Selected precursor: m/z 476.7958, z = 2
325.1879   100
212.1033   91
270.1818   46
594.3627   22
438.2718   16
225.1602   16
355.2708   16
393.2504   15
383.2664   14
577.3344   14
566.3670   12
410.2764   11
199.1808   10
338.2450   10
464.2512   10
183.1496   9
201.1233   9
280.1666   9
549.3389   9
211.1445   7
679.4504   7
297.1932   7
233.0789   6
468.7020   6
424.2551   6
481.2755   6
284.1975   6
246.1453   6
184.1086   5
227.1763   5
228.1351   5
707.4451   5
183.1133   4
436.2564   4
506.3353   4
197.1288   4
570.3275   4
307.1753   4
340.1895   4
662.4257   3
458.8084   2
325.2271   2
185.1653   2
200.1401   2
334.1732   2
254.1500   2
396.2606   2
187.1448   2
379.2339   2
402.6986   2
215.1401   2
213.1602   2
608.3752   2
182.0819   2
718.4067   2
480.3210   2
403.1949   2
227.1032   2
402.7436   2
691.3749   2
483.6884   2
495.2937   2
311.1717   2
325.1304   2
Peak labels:
- y2-H2O, 228.1351
- y2, 246.1453
- b3, 270.1818
- a4, 355.2708
- b4, 383.2664
- b5, 480.3210
- a6, 566.3670
- y5, 570.3275
- b6-NH3, 577.3344
- b6, 594.3627
- a7, 679.4504
- b7, 707.4451
Possible peptides:
* VGLLPNLIN (95%)
Formula: C44H77N11O12
Theoretical neutral mass: 951.5753 Da
Bond coverage: 5 of 8
Measured neutral mass: 951.577 Da

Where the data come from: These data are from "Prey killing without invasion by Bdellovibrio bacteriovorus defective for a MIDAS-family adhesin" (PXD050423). Peptides were produced with trypsin as the protease. The mass spectrometer used was Q Exactive, with HCD as the fragmentation method.